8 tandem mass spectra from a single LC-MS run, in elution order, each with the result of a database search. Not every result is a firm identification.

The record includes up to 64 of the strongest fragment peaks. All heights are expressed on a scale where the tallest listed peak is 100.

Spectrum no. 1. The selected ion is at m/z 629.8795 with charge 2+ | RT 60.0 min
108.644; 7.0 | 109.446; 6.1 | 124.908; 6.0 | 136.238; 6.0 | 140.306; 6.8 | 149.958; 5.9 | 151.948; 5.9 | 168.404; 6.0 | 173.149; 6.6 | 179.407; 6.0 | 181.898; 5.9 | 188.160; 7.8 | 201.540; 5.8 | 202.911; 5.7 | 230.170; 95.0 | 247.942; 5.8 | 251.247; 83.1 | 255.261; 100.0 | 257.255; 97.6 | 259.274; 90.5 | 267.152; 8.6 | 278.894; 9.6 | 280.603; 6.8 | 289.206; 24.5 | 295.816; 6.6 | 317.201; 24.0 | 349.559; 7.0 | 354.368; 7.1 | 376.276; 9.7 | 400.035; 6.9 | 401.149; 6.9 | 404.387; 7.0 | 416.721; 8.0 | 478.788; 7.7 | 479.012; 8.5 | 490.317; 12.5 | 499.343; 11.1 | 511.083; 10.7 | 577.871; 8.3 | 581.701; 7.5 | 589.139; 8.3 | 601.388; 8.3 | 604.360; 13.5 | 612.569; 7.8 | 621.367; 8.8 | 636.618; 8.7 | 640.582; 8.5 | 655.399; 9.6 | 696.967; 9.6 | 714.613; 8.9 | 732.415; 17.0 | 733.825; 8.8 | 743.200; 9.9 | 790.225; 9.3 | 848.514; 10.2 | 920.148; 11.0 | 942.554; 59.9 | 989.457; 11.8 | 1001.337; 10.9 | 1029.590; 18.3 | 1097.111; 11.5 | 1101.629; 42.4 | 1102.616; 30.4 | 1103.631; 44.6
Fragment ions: {"whole tag": 230.170, "a1": 289.206, "b1": 317.201, "y1": 376.276, "y2": 490.317, "a3": 499.343, "y3": 604.360, "precursor-NH3 2+": 621.367, "b4": 655.399, "y4": 732.415, "y6": 942.554}
Call: [TMT6plex]-SPLQNNK[TMT6plex] (confidence 0.65)

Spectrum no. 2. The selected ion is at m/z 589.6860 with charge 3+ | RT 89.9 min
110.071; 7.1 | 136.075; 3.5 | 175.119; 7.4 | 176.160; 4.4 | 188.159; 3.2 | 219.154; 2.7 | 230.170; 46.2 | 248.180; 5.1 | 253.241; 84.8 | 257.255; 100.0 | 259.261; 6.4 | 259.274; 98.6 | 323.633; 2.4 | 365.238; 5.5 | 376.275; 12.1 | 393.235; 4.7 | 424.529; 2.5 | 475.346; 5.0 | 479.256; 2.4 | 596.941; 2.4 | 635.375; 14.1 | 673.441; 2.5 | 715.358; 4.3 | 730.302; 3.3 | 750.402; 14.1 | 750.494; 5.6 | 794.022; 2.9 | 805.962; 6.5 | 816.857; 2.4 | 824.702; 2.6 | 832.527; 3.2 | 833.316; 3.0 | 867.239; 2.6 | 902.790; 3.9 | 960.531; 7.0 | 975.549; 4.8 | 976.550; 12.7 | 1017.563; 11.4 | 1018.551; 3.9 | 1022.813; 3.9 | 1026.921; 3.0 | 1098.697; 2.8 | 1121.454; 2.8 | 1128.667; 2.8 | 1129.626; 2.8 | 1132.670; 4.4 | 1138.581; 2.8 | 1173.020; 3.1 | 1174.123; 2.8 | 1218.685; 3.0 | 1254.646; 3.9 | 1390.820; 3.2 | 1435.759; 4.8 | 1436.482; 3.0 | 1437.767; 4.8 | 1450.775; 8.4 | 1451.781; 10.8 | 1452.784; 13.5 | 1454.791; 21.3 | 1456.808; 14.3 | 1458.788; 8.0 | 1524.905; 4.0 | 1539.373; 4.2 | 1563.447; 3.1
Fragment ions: {"imm Y": 136.075, "whole tag": 230.170, "a1": 365.238, "y1": 376.275, "b1": 393.235, "y2": 475.346, "y3": 635.375, "y4": 750.402, "b2": 750.494, "y6": 960.531, "y7": 1017.563, "b6": 1132.670}
Call: [TMT6plex]-YK[TMT6plex]GPIDC[Carbamidomethyl]VK[TMT6plex] (confidence 0.90)
Modified residues: a TMT 6/10/11-plex tag on the N-terminus, a TMT 6/10/11-plex tag on K2, carbamidomethylation on C7 and a TMT 6/10/11-plex tag on K9 | Molecular formula: C72[13C]12H138N15[15N]3O20S | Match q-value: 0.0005 | Protein's organism: Mytilus galloprovincialis

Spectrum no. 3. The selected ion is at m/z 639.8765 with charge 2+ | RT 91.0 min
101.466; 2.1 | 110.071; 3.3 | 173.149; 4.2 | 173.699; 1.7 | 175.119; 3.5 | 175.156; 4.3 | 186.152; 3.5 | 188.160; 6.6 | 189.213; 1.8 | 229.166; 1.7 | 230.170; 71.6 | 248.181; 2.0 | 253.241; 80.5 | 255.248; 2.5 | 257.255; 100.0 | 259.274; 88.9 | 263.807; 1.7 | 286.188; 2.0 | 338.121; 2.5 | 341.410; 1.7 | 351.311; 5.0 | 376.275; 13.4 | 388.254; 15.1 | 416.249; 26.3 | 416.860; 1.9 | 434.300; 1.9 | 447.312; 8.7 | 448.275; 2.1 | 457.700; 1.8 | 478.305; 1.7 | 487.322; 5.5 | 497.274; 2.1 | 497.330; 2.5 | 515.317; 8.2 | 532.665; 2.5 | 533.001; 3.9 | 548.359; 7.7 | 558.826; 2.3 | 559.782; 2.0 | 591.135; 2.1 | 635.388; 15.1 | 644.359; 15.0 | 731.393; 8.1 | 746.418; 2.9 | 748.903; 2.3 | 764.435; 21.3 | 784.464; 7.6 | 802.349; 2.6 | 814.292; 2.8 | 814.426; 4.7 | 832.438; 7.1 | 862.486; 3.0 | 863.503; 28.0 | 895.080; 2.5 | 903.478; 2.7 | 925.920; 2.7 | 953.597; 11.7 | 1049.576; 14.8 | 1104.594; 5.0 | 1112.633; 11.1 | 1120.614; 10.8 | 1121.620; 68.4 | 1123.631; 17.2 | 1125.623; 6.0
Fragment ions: none made
Call: unidentified

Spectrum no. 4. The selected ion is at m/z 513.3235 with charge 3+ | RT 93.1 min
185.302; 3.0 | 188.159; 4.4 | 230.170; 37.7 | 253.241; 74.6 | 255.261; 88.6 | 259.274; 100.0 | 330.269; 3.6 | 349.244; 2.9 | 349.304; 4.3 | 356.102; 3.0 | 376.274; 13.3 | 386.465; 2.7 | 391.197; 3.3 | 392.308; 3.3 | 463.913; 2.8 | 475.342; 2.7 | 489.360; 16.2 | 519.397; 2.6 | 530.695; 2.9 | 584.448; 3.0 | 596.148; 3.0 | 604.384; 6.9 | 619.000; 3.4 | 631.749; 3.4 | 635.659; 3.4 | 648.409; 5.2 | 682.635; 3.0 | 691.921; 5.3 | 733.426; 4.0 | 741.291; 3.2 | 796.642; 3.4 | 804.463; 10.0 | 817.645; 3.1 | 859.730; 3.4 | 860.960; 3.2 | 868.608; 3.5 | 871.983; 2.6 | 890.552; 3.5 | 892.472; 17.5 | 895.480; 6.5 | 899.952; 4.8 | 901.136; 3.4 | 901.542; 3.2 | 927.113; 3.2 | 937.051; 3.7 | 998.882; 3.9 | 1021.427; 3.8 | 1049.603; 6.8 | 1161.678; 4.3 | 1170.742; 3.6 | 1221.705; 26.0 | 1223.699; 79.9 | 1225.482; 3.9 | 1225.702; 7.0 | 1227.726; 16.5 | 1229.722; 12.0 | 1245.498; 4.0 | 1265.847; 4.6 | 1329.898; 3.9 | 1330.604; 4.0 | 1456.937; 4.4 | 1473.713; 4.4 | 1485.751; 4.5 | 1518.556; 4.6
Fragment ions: {"whole tag": 230.170, "a1": 349.244, "y1": 376.274, "y2": 489.360, "y3": 604.384, "y4": 733.426, "y5": 804.463, "b5": 1049.603}
Call: [TMT6plex]-FK[TMT6plex]AEDLK[TMT6plex] (confidence 0.90)
Modified residues: a TMT 6/10/11-plex tag on the N-terminus, a TMT 6/10/11-plex tag on K2 and a TMT 6/10/11-plex tag on K7 | Molecular formula: C63[13C]12H123N12[15N]3O18 | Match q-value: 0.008 | Protein's organism: Mytilus galloprovincialis

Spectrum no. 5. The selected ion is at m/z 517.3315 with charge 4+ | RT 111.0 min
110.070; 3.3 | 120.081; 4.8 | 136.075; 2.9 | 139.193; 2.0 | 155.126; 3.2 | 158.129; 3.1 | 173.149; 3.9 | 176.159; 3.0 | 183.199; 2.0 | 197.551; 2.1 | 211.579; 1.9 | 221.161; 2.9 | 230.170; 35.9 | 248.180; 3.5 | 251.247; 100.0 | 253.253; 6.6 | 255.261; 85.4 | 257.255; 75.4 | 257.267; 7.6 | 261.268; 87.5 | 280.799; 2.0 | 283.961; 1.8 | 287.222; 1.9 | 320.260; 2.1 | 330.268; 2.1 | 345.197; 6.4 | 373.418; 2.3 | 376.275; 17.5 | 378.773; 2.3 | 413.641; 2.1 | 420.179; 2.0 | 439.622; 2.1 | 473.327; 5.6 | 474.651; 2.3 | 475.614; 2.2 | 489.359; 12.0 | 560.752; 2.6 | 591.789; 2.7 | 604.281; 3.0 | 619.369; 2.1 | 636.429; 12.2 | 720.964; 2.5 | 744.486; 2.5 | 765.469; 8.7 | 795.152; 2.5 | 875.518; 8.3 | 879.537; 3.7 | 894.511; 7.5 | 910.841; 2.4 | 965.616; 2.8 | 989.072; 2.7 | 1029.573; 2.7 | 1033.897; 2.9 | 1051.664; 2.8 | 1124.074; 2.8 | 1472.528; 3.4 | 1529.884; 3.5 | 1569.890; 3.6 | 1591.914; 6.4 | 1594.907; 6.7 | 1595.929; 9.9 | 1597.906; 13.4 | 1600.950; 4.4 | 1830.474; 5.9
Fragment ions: {"imm F": 120.081, "whole tag": 230.170, "b1": 345.197, "y1": 376.275, "y2": 489.359, "y3": 636.429, "y4": 765.469, "y5": 894.511}
Call: [TMT6plex]-DK[TMT6plex]LK[TMT6plex]EEFLK[TMT6plex] (confidence 0.90)
Modified residues: a TMT 6/10/11-plex tag on the N-terminus, a TMT 6/10/11-plex tag on K2, a TMT 6/10/11-plex tag on K4 and a TMT 6/10/11-plex tag on K9 | Molecular formula: C85[13C]16H168N16[15N]4O24 | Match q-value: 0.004

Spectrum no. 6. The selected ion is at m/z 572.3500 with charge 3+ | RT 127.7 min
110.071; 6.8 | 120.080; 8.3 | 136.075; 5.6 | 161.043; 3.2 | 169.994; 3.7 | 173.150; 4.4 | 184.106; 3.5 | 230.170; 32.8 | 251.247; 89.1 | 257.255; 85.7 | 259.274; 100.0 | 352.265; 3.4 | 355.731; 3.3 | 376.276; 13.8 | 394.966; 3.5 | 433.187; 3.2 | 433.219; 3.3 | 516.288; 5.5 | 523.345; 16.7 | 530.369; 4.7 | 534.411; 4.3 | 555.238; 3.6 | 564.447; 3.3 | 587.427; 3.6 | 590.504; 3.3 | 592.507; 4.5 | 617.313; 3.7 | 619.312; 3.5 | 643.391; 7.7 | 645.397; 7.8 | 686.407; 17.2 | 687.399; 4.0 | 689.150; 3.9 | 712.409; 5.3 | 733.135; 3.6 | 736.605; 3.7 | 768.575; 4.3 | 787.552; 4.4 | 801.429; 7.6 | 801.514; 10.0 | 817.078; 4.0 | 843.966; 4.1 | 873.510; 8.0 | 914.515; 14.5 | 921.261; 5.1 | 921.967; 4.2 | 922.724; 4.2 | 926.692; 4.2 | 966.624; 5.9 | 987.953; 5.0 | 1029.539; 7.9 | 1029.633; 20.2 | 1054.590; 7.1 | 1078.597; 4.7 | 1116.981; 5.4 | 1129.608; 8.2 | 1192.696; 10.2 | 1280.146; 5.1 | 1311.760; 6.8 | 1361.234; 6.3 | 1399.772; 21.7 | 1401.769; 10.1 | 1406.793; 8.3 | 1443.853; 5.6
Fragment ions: {"imm F": 120.080, "imm Y": 136.075, "whole tag": 230.170, "y1": 376.276, "y2": 523.345, "b1": 587.427, "y3": 686.407, "y4": 801.429, "b3": 801.514, "y5": 914.515, "y6": 1029.539, "b5": 1029.633, "b6": 1192.696}
Call: [TMT6plex]-K[TMT6plex]VDLDYFK[TMT6plex] (confidence 0.99)
Modified residues: a TMT 6/10/11-plex tag on the N-terminus, a TMT 6/10/11-plex tag on K1 and a TMT 6/10/11-plex tag on K8 | Molecular formula: C73[13C]12H134N13[15N]3O20 | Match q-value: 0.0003

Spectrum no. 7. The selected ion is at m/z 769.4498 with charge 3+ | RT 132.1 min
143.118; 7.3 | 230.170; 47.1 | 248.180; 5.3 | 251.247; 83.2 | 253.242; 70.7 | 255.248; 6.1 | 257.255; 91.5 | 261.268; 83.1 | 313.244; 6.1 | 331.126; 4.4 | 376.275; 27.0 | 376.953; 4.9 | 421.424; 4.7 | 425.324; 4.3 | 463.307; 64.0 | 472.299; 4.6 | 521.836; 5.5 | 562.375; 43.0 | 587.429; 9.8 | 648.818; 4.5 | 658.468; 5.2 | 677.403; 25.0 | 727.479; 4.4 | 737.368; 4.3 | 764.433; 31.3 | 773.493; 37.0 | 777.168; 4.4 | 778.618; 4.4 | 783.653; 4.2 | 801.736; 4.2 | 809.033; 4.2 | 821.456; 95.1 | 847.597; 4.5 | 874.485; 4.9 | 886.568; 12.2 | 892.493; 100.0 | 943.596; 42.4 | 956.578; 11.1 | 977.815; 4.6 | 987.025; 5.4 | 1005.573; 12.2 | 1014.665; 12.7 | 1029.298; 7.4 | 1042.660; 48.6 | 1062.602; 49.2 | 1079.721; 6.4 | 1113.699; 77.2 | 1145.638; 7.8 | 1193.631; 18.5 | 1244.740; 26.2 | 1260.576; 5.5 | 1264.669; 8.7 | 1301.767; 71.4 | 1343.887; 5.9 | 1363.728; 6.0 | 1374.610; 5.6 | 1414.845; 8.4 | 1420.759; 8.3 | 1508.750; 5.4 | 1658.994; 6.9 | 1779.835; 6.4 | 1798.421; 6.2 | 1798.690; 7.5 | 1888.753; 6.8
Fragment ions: {"whole tag": 230.170, "int. TND": 331.126, "y1": 376.275, "y2": 463.307, "y3": 562.375, "y4": 677.403, "y6-H2O": 874.485, "y6": 892.493, "y8": 1062.602, "b7": 1244.740, "b9": 1414.845}
Call: [TMT6plex]-VDK[TMT6plex]VAIC[Carbamidomethyl]LGTNDVSK[TMT6plex] (confidence 0.65) or [TMT6plex]-VDK[TMT6plex]VAIC[Carbamidomethyl]GLTNDVSK[TMT6plex] (confidence 0.20)

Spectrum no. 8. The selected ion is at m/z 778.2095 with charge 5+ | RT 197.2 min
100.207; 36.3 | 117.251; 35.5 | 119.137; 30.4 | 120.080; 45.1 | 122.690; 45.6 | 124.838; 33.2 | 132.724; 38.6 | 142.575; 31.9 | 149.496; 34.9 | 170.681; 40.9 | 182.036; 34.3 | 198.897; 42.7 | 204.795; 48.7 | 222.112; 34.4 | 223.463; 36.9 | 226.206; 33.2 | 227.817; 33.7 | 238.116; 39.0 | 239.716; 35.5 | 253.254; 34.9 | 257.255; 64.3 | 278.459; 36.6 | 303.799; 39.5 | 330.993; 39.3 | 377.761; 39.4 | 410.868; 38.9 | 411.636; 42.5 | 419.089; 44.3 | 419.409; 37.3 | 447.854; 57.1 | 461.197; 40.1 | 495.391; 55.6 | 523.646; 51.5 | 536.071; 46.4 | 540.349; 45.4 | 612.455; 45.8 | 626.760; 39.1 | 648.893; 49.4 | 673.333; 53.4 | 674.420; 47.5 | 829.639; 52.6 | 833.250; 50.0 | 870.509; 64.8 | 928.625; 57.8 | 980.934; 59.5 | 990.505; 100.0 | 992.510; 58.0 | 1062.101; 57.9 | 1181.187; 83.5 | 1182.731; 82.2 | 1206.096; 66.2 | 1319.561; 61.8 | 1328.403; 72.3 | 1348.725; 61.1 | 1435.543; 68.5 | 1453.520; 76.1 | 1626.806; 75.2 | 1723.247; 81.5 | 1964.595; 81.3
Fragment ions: none made
Call: unidentified

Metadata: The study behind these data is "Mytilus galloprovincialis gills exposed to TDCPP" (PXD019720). Sample organism: Mytilus galloprovincialis. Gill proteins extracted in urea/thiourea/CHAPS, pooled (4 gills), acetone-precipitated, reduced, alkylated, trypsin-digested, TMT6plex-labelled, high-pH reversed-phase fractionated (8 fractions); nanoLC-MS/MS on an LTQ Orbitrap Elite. Conditions of this sample: run type: fraction series; material: gills; mixed conditions: control, solvent control (acetone) and TDCPP 10 µg/L at 7 and 28 days; extract: high pH reversed-phase peptide fraction; fraction: fraction 6. Proteolysis was carried out with trypsin. Acquired on LTQ Orbitrap Elite.